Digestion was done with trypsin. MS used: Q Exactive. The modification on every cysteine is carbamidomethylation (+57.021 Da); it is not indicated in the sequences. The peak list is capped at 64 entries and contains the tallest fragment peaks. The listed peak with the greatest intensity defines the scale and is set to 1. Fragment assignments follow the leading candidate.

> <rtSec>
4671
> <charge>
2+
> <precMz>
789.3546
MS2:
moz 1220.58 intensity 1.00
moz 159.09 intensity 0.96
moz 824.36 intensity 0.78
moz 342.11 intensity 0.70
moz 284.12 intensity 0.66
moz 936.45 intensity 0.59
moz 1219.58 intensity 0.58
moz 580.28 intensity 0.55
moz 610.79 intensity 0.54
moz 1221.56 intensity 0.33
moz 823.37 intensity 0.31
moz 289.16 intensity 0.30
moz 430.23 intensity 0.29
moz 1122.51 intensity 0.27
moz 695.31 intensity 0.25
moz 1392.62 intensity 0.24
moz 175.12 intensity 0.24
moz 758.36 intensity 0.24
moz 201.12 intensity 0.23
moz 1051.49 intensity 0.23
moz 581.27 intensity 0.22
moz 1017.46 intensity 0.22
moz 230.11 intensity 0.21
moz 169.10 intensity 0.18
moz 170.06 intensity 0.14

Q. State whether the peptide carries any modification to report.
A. The answer is no.

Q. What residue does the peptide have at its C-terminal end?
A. R = arginine.

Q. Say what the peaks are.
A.
Imm-W: 159.09
internal-PA: 169.10
y1: 175.12
internal-DPA: 284.12
y3: 289.16
y5: 580.28
y6: 695.31
y7: 823.37
y8: 936.45
y9: 1051.49
y10: 1122.51
y11: 1219.58

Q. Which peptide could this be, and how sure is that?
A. WGDPADLQDYQGGR
Probability: 0.99

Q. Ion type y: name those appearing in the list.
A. y1, y3, y5, y6, y7, y8, y9, y10 and y11.

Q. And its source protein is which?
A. Thioredoxin domain-containing protein (THAPSDRAFT_28842, B8C4S9, Thalassiosira pseudonana), residues 46 to 59; number of other genes with the same peptide: 1.

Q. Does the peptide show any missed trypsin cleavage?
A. None.

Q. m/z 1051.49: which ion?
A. The peak at m/z 1051.49 is assigned to y9, which represents the last 9 residues (DLQDYQGGR), charge 1+.